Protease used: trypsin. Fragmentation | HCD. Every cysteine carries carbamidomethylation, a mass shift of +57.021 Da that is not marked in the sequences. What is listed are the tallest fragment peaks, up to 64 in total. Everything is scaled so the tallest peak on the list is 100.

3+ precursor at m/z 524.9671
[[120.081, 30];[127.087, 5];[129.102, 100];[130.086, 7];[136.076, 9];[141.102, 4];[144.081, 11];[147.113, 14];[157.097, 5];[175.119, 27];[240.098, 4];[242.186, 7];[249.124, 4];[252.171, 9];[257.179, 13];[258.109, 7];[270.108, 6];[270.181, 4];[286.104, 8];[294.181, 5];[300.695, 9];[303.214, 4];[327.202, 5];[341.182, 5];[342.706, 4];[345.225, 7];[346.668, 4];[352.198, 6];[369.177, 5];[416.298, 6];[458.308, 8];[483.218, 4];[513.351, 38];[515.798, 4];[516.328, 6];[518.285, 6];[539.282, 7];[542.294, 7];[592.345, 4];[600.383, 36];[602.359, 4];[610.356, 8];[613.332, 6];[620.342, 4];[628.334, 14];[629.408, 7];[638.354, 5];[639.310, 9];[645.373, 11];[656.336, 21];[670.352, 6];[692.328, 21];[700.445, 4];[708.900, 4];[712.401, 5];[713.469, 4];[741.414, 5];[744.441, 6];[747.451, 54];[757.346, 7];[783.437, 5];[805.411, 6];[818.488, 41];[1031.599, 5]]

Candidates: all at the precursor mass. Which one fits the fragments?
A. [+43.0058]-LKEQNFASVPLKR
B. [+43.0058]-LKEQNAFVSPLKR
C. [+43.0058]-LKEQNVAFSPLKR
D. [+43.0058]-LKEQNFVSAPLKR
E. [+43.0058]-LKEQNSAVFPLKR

(C)

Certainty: 99%
Peak identities: 120.081: imm(F) | 129.102: a_1 | 157.097: b_1 | 175.119: y_1 | 240.098: int EQ-18 | 242.186: int LK | 257.179: y_4(2+) | 258.109: int EQ | 300.695: y_5(2+) | 303.214: y_2 | 416.298: y_3 | 513.351: y_4 | 542.294: b_4 | 600.383: y_5 | 639.310: b_5-17 | 656.336: b_5 | 708.900: y_12(2+) | 747.451: y_6 | 818.488: y_7 | 1031.599: y_9